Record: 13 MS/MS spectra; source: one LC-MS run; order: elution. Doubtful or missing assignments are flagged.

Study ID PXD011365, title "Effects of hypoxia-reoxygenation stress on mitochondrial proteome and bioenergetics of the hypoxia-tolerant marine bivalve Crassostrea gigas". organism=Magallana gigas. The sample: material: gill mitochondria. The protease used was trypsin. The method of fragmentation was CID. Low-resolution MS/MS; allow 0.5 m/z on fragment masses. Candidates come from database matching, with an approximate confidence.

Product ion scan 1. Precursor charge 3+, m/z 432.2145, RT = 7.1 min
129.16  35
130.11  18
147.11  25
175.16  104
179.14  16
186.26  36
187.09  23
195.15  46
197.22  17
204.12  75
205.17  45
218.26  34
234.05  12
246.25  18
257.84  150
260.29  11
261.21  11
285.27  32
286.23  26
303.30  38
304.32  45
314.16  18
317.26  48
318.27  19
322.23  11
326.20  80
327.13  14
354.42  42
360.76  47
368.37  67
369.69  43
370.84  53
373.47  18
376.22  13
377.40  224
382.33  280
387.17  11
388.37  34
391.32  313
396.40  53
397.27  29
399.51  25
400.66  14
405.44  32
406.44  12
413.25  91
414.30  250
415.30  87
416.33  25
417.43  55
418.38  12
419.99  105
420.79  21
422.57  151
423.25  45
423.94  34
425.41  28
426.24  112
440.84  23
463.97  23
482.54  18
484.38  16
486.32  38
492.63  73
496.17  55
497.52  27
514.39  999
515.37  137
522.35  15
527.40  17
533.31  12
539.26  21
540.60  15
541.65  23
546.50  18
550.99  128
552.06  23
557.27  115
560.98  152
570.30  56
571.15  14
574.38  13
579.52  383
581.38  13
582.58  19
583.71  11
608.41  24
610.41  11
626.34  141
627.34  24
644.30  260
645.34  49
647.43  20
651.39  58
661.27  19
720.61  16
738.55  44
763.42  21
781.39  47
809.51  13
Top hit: HGGYAASHPLER
Certainty: 99%
Competing matches: none
Chemical formula: C56H83N19O17
Protein: Acyl-CoA dehydrogenase family member 9, mitochondrial (A0A8W8LL99)
Residues: 652-663
Peaks accounted for: 175.16 y1, 195.15 b2, 257.84 y4 2+, 326.20 y5 2+, 369.69 y6 2+, 382.33 b8-H2O 2+, 391.32 b8 2+, 405.44 y7 2+, 426.24 p-H2O 3+, 440.84 y8 2+, 486.32 b5, 514.39 y4, 515.37 y4 iso1, 539.26 b6-H2O, 550.99 y10 2+, 557.27 b6, 560.98 b11 2+, 579.52 y11 2+, 626.34 b7-H2O, 627.34 b7-H2O iso1, 644.30 b7, 645.34 b7 iso1, 651.39 y5, 781.39 b8

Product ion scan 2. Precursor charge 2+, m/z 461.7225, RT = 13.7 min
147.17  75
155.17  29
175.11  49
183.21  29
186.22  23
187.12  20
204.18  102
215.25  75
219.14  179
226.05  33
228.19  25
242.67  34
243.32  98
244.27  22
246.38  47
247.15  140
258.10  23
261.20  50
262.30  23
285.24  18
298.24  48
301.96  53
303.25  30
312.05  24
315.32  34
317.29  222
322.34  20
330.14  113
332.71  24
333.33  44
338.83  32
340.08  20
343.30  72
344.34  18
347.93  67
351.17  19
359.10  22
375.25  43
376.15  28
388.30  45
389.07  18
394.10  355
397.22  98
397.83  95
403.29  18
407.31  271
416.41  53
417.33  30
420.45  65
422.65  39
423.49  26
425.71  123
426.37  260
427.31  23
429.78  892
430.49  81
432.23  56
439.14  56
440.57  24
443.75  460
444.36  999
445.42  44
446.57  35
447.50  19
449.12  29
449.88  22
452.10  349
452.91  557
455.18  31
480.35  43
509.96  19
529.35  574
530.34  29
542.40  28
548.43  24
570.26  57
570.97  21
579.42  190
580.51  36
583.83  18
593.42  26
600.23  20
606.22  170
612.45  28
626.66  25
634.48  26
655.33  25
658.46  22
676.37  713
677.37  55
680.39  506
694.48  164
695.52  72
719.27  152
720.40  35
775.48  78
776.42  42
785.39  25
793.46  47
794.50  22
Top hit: M(+15.99)VM(+15.99)PDIGK
Certainty: 99%
Competing matches: none
Chemical formula: C38H67N9O13S2
Peaks accounted for: 147.17 y1, 204.18 y2, 219.14 a2, 247.15 b2, 317.29 y3, 394.10 b3, 432.23 y4, 452.91 p-H2O 2+, 529.35 y5, 530.34 y5 iso1, 606.22 b5, 676.37 y6, 677.37 y6 iso1, 719.27 b6, 720.40 b6 iso1, 775.48 y7

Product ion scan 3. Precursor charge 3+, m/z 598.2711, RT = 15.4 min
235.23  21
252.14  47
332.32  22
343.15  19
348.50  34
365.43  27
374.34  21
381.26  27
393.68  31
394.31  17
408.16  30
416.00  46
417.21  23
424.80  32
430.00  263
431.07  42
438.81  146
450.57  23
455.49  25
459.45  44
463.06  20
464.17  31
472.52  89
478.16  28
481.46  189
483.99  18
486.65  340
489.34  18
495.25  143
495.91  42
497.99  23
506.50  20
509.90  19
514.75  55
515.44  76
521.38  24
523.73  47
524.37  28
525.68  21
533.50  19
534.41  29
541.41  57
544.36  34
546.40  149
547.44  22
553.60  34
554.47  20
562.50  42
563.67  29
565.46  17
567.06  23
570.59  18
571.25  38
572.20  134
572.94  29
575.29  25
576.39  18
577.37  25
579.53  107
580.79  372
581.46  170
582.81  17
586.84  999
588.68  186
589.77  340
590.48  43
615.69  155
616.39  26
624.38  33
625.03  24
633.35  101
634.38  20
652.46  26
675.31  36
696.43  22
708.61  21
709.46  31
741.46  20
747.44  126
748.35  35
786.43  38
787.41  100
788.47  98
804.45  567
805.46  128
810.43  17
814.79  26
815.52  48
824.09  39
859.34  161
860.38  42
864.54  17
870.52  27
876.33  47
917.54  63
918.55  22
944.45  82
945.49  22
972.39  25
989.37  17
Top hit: QM(+15.99)EHGNYLGNSGENVK
Certainty: 90%
Competing matches: none
Chemical formula: C73H113N23O28S
Peaks accounted for: 438.81 b7 2+, 486.65 b8-H2O 2+ or b8-NH3 2+, 489.34 y4, 495.25 b8 2+, 546.40 y5, 547.44 y5 iso1, 580.79 b10 2+, 633.35 y6, 634.38 y6 iso1, 747.44 y7, 748.35 y7 iso1, 787.41 y8-NH3, 804.45 y8, 805.46 y8 iso1, 859.34 b7-NH3, 860.38 b7-NH3 iso1, 876.33 b7, 917.54 y9, 918.55 y9 iso1

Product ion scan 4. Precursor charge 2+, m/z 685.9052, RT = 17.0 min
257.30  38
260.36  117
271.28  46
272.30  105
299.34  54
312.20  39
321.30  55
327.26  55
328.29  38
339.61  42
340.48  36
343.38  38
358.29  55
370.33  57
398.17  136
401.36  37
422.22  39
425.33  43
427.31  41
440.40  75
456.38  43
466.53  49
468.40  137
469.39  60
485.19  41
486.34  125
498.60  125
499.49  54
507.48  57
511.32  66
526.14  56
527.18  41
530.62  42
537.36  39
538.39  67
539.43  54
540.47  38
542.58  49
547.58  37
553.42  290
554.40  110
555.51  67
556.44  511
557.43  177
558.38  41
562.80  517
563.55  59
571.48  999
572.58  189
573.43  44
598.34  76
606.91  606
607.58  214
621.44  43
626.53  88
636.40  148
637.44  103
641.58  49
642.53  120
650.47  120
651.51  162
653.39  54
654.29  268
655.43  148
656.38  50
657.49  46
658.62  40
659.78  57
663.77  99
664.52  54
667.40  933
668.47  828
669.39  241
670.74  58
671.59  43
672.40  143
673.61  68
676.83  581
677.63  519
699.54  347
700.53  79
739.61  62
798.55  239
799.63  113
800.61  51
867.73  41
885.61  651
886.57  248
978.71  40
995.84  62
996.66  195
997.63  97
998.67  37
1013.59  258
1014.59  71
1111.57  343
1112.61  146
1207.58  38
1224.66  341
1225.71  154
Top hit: SAAQQSVKPTIIK
Certainty: 99%
Competing matches: none
Chemical formula: C60H107N17O19
Peaks accounted for: 260.36 y2, 358.29 b4, 456.38 y4-H2O, 486.34 b5, 553.42 y5-H2O, 556.44 b11 2+, 571.48 y5 or y10 2+, 606.91 y11 2+, 642.53 y12 2+, 654.29 b7-H2O, 655.43 b7-H2O iso1, 672.40 b7, 676.83 p-H2O 2+, 699.54 y6, 700.53 y6 iso1, 798.55 y7, 799.63 y7 iso1, 885.61 y8, 886.57 y8 iso1, 996.66 y9-NH3, 997.63 y9-NH3 iso1, 1013.59 y9, 1014.59 y9 iso1, 1111.57 b11, 1112.61 b11 iso1, 1207.58 b12-NH3, 1224.66 b12, 1225.71 b12 iso1

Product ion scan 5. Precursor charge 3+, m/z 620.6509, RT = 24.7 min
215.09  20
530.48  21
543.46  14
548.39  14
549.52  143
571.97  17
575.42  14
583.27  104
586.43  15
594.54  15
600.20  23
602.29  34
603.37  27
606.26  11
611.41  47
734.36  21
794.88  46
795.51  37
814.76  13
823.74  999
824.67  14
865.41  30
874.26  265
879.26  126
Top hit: ITGPNEVTVSKADGSQEK
Certainty: 90%
Competing matches: none
Chemical formula: C77H130N22O31
Peaks accounted for: 549.52 y16 3+, 583.27 y17 3+, 734.36 y7, 794.88 y15 2+, 823.74 y16 2+, 874.26 y17 2+

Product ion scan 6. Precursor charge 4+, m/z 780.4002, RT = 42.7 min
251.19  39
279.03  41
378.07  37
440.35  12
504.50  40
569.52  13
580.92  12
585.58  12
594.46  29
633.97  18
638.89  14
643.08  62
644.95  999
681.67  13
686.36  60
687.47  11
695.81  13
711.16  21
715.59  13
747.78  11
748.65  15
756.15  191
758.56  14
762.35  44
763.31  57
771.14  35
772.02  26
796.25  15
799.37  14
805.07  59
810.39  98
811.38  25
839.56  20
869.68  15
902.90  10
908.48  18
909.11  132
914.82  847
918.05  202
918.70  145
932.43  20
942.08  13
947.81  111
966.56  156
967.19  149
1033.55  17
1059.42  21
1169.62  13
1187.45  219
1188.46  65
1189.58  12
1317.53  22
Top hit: DYVPKPEDDQPPGGLPEASKPAPTPPPPPK
Certainty: 90%
Competing matches: none
Chemical formula: C142H216N34O45
Peaks accounted for: 251.19 a2, 279.03 b2, 378.07 b3, 504.50 y15 3+, 594.46 b10 2+, 644.95 y20 3+, 756.15 y15 2+, 805.07 b15 2+, 909.11 b17-H2O 2+ or y19-H2O 2+, 914.82 y27 3+, 918.05 b17 2+ or y19 2+, 947.81 y28 3+, 966.56 y20 2+, 1059.42 b9, 1187.45 b10, 1188.46 b10 iso1

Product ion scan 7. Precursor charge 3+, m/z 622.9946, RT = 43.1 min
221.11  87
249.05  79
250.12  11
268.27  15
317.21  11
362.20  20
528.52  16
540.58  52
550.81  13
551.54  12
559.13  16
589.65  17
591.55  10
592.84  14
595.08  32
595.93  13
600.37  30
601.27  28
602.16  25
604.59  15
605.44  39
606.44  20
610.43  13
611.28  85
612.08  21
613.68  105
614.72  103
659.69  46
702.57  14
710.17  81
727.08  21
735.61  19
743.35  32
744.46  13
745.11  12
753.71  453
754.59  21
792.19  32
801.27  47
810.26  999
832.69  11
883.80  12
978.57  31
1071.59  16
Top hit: TFISTENM(+15.99)RDTIPVVK
Certainty: 90%
Competing matches: none
Chemical formula: C81H135N21O27S
Peaks accounted for: 221.11 a2, 249.05 b2, 362.20 b3, 595.08 y10 2+, 659.69 y11 2+, 710.17 y12 2+, 753.71 y13 2+, 810.26 y14 2+

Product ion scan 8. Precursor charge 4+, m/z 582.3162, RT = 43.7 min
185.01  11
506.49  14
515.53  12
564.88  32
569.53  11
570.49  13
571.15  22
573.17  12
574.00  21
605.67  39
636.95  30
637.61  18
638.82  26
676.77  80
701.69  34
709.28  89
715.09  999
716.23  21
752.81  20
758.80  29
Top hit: ALDNVKGLNEDQNTGIEIVRK
Certainty: 90%
Competing matches: none
Chemical formula: C98H168N30O35
Peaks accounted for: 605.67 y16 3+, 636.95 y11 2+, 701.69 y12 2+, 715.09 y19 3+, 758.80 y13 2+

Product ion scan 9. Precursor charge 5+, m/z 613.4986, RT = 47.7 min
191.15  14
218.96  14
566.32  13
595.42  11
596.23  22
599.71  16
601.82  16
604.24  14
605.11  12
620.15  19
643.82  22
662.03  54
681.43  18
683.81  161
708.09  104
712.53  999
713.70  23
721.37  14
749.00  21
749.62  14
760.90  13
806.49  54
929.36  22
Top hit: AFDSYRGPELAPGVHVQSDKDIDNYNR
Certainty: 60%
Competing matches: none
Peaks accounted for: 712.53 a6, 929.36 y16 2+

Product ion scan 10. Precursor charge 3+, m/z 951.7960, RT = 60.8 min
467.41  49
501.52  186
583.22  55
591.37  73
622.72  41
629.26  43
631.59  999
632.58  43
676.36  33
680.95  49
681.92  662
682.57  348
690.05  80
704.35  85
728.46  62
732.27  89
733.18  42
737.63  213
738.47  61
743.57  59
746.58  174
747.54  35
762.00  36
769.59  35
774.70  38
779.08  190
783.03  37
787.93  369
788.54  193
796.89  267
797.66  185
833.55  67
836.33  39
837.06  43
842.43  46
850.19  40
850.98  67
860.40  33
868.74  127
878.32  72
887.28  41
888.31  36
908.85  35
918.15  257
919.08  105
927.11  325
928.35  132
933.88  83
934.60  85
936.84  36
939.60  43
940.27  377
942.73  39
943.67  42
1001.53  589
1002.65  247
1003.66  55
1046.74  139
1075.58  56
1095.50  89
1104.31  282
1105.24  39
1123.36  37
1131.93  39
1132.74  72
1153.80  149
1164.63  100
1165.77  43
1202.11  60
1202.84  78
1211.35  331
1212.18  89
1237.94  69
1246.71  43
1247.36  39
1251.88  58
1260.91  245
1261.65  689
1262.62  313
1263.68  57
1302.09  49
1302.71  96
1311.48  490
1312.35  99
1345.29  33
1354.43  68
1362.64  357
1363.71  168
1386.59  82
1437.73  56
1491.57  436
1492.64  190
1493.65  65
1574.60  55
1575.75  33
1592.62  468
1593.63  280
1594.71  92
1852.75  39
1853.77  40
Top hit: TMTVDVDSSYAHALTPYPAEITQSQK
Certainty: 99%
Competing matches: none
Chemical formula: C124H193N31O44S
Peaks accounted for: 501.52 y9 2+, 591.37 y5, 629.26 b6-H2O, 631.59 y11 2+, 681.92 y12 2+, 690.05 b13 2+, 704.35 y6, 746.58 b14 2+, 787.93 b15-H2O 2+, 796.89 b15 2+, 842.43 y15 2+, 927.11 b17 2+, 1001.53 y9, 1002.65 y9 iso1, 1046.74 y19 2+, 1075.58 b20 2+, 1095.50 y20-NH3 2+ or y20-H2O 2+, 1104.31 y20 2+, 1131.93 b21 2+, 1153.80 y21 2+, 1164.63 y10, 1165.77 y10 iso1, 1211.35 y22 2+, 1246.71 b23 2+, 1260.91 y23 2+, 1261.65 y11, 1262.62 y11 iso1, 1311.48 y24 2+, 1362.64 y12, 1363.71 y12 iso1, 1491.57 b14, 1492.64 b14 iso1, 1592.62 b15, 1593.63 b15 iso1, 1852.75 b17, 1853.77 b17 iso1

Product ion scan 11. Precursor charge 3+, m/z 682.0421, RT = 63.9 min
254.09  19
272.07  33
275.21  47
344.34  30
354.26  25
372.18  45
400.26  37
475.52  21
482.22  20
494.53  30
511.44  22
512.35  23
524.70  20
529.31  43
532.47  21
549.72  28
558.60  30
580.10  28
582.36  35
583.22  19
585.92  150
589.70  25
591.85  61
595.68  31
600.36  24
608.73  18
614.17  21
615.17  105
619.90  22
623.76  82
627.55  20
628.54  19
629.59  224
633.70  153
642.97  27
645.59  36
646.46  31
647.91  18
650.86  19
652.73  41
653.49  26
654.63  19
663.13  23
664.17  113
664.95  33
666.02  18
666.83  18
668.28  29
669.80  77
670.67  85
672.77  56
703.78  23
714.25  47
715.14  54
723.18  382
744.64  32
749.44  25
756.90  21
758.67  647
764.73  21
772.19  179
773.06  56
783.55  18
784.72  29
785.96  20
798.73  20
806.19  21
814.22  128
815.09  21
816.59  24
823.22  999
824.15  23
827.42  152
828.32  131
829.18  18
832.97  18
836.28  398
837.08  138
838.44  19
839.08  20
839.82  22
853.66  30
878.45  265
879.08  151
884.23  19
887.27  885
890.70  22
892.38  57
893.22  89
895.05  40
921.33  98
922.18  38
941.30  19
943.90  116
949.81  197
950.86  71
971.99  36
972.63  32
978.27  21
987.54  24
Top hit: TGLQEASEIQNEVISAVKK
Certainty: 90%
Competing matches: none
Chemical formula: C87H150N24O32
Peaks accounted for: 272.07 b3, 275.21 y2, 400.26 b4, 532.47 y5, 600.36 b6, 615.17 y11 2+, 629.59 y17 3+, 723.18 y13 2+, 744.64 y7, 758.67 y14 2+, 823.22 y15 2+, 836.28 b16 2+, 878.45 y16-NH3 2+ or y16-H2O 2+, 887.27 y16 2+, 943.90 y17 2+, 949.81 b18 2+, 987.54 y9

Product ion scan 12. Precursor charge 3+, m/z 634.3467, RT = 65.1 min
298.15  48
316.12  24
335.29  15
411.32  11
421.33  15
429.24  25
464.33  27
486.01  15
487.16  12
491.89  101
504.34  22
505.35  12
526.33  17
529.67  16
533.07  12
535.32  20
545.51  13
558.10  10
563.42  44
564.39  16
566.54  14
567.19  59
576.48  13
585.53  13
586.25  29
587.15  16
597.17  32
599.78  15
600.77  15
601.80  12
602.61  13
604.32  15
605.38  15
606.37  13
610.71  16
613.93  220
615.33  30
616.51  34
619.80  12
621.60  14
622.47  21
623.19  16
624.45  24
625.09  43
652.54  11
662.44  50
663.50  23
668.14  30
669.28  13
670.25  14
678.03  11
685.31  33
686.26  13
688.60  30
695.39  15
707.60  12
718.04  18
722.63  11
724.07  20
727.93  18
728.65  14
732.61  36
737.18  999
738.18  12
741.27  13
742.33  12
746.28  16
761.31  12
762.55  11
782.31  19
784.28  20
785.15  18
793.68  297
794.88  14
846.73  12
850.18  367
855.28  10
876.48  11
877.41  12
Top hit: TTILPPVDKLKEMMER
Certainty: 99%
Competing matches: none
Chemical formula: C83H145N21O25S2
Peaks accounted for: 298.15 b3-H2O, 316.12 b3, 429.24 b4, 491.89 y12 3+, 688.60 y11 2+, 737.18 y12 2+, 793.68 y13 2+, 850.18 y14 2+

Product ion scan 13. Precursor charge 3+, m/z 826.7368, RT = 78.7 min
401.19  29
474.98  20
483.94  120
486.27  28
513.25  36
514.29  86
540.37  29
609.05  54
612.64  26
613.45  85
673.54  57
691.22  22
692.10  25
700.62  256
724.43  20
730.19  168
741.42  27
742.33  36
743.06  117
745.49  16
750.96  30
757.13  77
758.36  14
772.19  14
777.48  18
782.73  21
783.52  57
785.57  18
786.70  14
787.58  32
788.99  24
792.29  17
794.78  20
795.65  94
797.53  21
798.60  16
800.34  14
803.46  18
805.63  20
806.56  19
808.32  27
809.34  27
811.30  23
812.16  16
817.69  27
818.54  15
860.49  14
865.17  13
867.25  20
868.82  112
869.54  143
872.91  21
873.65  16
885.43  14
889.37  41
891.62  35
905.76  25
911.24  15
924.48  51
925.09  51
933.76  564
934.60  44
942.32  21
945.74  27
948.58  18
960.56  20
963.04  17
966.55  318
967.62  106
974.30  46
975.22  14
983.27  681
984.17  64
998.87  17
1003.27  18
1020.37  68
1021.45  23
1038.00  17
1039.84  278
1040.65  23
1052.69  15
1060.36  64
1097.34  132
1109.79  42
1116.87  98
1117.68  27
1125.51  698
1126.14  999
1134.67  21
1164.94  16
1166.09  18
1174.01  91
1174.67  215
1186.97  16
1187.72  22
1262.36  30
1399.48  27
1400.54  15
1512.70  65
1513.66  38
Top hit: DLGDLVEFMLEHIPQEVHDEL
Certainty: 99%
Competing matches: none
Chemical formula: C110H168N26O37S
Peaks accounted for: 401.19 b4, 483.94 y8 2+, 513.25 y4, 514.29 b5, 540.37 y9 2+, 609.05 y10 2+, 613.45 b6, 673.54 y11 2+, 700.62 b12 2+, 724.43 b7-H2O, 730.19 y12 2+, 741.42 y6, 742.33 b7, 757.13 b13 2+, 795.65 y13 2+, 805.63 b14 2+, 868.82 y14 2+, 869.54 y7 or b15 2+, 889.37 b8, 933.76 y15 2+, 966.55 y8, 967.62 y8 iso1, 983.27 y16 2+, 1039.84 y17 2+, 1097.34 y18 2+, 1109.79 b19 2+, 1116.87 y19-H2O 2+, 1125.51 y19 2+, 1174.01 b20 2+, 1512.70 b13, 1513.66 b13 iso1